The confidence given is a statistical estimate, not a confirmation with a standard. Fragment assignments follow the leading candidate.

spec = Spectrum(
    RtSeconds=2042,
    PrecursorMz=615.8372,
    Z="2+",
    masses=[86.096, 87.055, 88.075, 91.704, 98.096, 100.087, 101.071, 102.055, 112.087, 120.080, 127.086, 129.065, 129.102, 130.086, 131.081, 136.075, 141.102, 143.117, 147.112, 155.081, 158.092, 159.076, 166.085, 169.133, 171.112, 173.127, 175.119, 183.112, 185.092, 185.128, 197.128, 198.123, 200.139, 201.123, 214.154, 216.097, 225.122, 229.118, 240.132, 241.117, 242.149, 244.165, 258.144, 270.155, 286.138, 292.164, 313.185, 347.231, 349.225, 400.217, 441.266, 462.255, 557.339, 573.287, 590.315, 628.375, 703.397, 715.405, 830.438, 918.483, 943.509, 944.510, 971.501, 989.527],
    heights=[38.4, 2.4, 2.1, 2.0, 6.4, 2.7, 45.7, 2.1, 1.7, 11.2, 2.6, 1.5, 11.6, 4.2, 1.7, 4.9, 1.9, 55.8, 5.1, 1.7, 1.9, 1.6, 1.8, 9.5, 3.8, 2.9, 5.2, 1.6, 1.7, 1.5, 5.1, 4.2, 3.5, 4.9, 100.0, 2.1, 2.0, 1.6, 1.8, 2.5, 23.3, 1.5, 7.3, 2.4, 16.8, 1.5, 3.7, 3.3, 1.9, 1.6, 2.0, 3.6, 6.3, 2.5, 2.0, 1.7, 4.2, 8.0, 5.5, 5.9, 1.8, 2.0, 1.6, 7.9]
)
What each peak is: {"147.112": "y1", "347.231": "y3", "462.255": "y4", "590.315": "y5", "703.397": "y6", "918.483": "y8", "989.527": "y9", "129.065": "b1", "242.149": "b2", "313.185": "b3", "400.217": "b4", "129.102": "y1-H2O", "130.086": "y1-NH3", "573.287": "y5-NH3", "971.501": "y9-H2O", "101.071": "a1", "214.154": "a2", "131.081": "int(AS-CO)", "159.076": "int(AS)", "173.127": "int(SL-CO)", "183.112": "int(SL-H2O)", "185.128": "int(LA)", "201.123": "int(SL)", "216.097": "int(SQ)", "86.096": "immonium L/I"}
Peptide: (+57.02)-ALASQLQDSLK
Est. probability: 0.85
Lower-ranked matches: none of these, 0.15
Chemical formula: C52H91N15O19
Theoretical neutral mass: 1229.6616 Da
Precursor error: -1.4 ppm
Matched intensity: 58%
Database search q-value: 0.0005
Observed mass: 1229.660 Da
Stretches of unproven order: S9-L10

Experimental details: Cleavage enzyme: trypsin. Which fragmentation method? HCD.